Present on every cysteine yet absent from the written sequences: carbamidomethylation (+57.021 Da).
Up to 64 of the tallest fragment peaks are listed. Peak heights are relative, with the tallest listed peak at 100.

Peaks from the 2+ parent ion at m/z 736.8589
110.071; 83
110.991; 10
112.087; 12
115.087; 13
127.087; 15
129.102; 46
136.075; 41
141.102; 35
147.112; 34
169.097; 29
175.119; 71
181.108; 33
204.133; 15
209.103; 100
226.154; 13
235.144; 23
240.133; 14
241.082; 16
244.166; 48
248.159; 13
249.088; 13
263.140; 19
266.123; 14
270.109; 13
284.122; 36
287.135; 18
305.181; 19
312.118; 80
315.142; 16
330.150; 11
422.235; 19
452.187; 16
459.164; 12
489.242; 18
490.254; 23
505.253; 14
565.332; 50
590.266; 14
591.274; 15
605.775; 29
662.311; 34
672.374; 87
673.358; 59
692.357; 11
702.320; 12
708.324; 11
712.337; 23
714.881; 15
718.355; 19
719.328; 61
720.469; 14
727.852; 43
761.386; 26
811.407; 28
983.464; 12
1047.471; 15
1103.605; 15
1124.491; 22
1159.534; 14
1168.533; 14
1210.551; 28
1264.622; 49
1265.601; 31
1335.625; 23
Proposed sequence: HAGGEFLVGDGQTGK, near certain
Mods: none
Cleavages seen: 9 of 14
Observed mass: 1471.703 Da
Residues the ladder does not order: H1-A2, G4-E5, F6-L7, G9-D10, G11-Q12
Ion assignments: 110.071 imm H, 129.102 y1-H2O, 147.112 y1, 181.108 a2, 204.133 y2, 209.103 b2, 266.123 b3, 287.135 internal GQT, 305.181 y3, 452.187 b5, 490.254 y5, 662.311 y7, 712.337 b7, 727.852 p-H2O^2, 761.386 y8, 811.407 b8, 983.464 b10, 1168.533 b12, 1264.622 y13

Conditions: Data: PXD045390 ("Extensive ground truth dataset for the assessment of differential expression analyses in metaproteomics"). Enzyme: trypsin. The spectra come from Orbitrap Exploris 480, and fragmentation was by HCD.